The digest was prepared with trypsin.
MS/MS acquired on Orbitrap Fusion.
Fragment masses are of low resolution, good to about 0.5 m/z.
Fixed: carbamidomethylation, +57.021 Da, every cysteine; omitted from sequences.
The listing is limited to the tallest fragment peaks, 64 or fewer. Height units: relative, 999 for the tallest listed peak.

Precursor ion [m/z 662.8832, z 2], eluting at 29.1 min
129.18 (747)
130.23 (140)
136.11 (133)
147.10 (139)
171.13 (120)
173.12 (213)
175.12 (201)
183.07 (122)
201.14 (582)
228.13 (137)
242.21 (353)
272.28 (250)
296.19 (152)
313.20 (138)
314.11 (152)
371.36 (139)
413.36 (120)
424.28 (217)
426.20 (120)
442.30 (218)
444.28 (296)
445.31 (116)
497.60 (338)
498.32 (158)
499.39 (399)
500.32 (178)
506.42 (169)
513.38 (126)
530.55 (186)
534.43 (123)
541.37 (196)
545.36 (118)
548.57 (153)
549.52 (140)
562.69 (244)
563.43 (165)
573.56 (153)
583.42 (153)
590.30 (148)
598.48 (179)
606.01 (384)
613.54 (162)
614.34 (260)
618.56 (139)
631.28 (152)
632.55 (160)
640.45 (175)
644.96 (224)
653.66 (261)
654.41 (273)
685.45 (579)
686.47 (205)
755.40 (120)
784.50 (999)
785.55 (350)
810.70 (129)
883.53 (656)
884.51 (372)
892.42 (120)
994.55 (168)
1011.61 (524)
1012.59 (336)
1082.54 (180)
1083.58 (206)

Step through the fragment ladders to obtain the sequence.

The precursor m/z of 662.8832 at charge 2+ translates to a neutral mass of 1323.752 Da.

The y ladder begins at 19.018 (water plus a proton) and is read from the C-terminus:
y1 175.12: +156.10 = R
y2 272.28: +97.16 = P
y3 371.36: +99.08 = V
y4 499.39: +128.03 = K/Q
y5 614.34: +114.95 = D
y6 685.45: +71.11 = A
y7 784.50: +99.05 = V
y8 883.53: +99.03 = V
y9 1011.61: +128.08 = K/Q
Whole peptide (MH+) minus the last y ion: 313.15 = a gap, not read here

b ions in order from the N-terminus, measured from a proton (1.007):
b2 201.14: +200.13 = a gap that may be A + E, or L/I + S, or T + V (this step gives no order)
b3 314.11: +112.97 = L/I
b4 442.30: +128.19 = K/Q
b5 541.37: +99.07 = V
b6 640.45: +99.08 = V

So far the sequence reads (200.13 Da)L(K/Q)VVAD(K/Q)VPR, with masses in place of the unread parts. Leu and Ile weigh the same, so both are written L.

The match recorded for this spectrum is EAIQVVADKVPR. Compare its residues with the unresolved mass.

- EA: calculated 200.080, observed 200.13
Calculated mass 1323.751 Da; observed 1323.752 Da.

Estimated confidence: firm, 99%
Peak identities:
mz,ion
175.12,y1
272.28,y2
371.36,y3
499.39,y4
614.34,y5
685.45,y6
784.50,y7
883.53,y8
1011.61,y9
506.42,y9^2
598.48,y11^2
201.14,b2
314.11,b3
442.30,b4
541.37,b5
640.45,b6
183.07,b2-H2O
296.19,b3-H2O
424.28,b4-H2O
173.12,a2
513.38,a5
500.32,y4 M+1
686.47,y6 M+1
785.55,y7 M+1
884.51,y8 M+1
1012.59,y9 M+1